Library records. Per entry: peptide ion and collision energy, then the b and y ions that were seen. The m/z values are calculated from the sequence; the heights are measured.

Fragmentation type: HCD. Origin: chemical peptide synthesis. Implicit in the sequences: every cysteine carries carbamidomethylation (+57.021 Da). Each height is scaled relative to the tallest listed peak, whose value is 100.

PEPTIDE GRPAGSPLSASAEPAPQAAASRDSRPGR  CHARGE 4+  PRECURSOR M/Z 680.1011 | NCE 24
- 175.119 (1) <y1>
- 214.130 (3) <b2>
- 263.640 (1) <b6^2+>
- 286.667 (18) <y5^2+>
- 312.167 (11) <b7^2+>
- 329.193 (1) <y3>
- 368.709 (8) <b8^2+>
- 412.225 (12) <b9^2+>
- 439.241 (9) <b5>
- 447.743 (14) <b10^2+>
- 456.908 (5) <y13^3+>
- 465.747 (1) <y8^2+>
- 480.587 (1) <y14^3+>
- 491.259 (20) <b11^2+>
- 501.265 (1) <y9^2+>
- 512.938 (42) <y15^3+>
- 526.273 (6) <b6>
- 526.778 (14) <b12^2+>
- 555.952 (7) <y16^3+>
- 572.326 (2) <y5>
- 579.631 (5) <y17^3+>
- 591.299 (44) <b13^2+>
- 608.642 (9) <y18^3+>
- 632.321 (5) <y19^3+>
- 639.826 (2) <b14^2+>
- 661.331 (9) <y20^3+>
- 675.344 (2) <b15^2+>
- 684.858 (10) <y13^2+>
- 687.353 (1) <y6>
- 720.377 (3) <y14^2+>
- 731.377 (1) <y22^3+>
- 736.410 (8) <b8>
- 760.388 (5) <y23^3+>
- 768.903 (100) <y15^2+>
- 823.442 (4) <b9>
- 833.424 (18) <y16^2+>
- 835.425 (1) <y26^3+>
- 868.943 (11) <y17^2+>
- 894.479 (5) <b10>
- 912.459 (10) <y18^2+>
- 947.978 (3) <y19^2+>
- 981.511 (2) <b11>
- 991.494 (4) <y20^2+>
- 1052.548 (3) <b12>
- 1073.535 (2) <b23^2+>
- 1181.591 (5) <b13>
- 1349.681 (1) <b15>

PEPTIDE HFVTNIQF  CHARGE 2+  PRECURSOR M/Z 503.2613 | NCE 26
- 166.086 (22) <y1>
- 243.129 (1) <b4^2+>
- 285.135 (6) <b2>
- 294.145 (11) <y2>
- 300.150 (1) <b5^2+>
- 356.692 (12) <b6^2+>
- 384.203 (8) <b3>
- 407.229 (1) <y3>
- 420.722 (1) <b7^2+>
- 485.251 (6) <b4>
- 599.294 (100) <b5>
- 712.378 (54) <b6>
- 840.436 (20) <b7>

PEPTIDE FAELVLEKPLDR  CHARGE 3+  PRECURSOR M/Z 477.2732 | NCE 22
- 175.119 (2) <y1>
- 219.113 (21) <b2>
- 250.645 (2) <y4^2+>
- 314.692 (1) <y5^2+>
- 348.155 (5) <b3>
- 379.214 (2) <y6^2+>
- 403.230 (1) <y3>
- 435.756 (8) <y7^2+>
- 461.239 (2) <b4>
- 465.768 (1) <b8^2+>
- 485.290 (12) <y8^2+>
- 500.283 (9) <y4>
- 541.832 (17) <y9^2+>
- 560.308 (1) <b5>
- 606.353 (100) <y10^2+>
- 628.378 (3) <y5>
- 641.872 (62) <y11^2+>
- 673.392 (1) <b6>
- 757.420 (3) <y6>
- 802.435 (1) <b7>
- 870.504 (3) <y7>
- 969.573 (1) <y8>

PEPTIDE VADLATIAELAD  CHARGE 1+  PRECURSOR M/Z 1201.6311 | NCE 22
- 286.140 (1) <b3>
- 399.224 (1) <b4>
- 470.261 (8) <b5>
- 518.246 (2) <y5>
- 571.309 (19) <b6>
- 631.330 (8) <y6>
- 684.393 (48) <b7>
- 732.377 (11) <y7>
- 755.430 (33) <b8>
- 803.415 (3) <y8>
- 884.472 (100) <b9>
- 916.499 (1) <y9>
- 997.556 (84) <b10>
- 1068.594 (50) <b11>